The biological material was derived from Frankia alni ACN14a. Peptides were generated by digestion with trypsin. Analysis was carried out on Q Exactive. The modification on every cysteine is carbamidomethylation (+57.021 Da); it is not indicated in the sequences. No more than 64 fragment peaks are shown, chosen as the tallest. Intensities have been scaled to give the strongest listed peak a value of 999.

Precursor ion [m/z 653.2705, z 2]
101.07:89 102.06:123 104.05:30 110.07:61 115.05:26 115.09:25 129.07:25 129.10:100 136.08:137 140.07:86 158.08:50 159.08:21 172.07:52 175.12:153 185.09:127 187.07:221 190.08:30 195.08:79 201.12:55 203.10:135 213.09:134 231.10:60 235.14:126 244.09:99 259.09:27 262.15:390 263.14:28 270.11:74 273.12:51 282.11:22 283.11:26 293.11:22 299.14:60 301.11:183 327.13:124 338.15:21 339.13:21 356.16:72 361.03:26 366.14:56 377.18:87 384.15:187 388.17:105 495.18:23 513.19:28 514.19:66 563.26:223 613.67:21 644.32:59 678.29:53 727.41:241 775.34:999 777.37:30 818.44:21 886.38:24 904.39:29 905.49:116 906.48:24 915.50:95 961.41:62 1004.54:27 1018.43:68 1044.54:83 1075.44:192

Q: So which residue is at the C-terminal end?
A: R, that is, arginine.

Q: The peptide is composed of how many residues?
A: The peptide is 12 residues long.

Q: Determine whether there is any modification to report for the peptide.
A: None to report.

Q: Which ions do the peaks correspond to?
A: y1 = 175.12, y2 = 262.15, y3 = 377.18, y4 = 563.26, y5 = 678.29, y6 = 775.34, y6(2+) = 388.17, y7 = 904.39, y8 = 961.41, y9 = 1018.43, y10 = 1075.44, b2 = 231.10, y7-H2O = 886.38, b2-H2O = 213.09, b3-H2O = 270.11, b4-H2O = 327.13, b5-H2O = 384.15, b6-H2O = 513.19, a1 = 102.06, a2 = 203.10, int GG = 115.05, int TG = 159.08, int GGG = 172.07, int GE = 187.07, int GGE = 244.09, int TGGG = 273.12, int GGGE = 301.11, int PDWD = 514.19

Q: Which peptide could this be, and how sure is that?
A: ETGGGEPDWDSR
Confidence in the match: near certain, 99%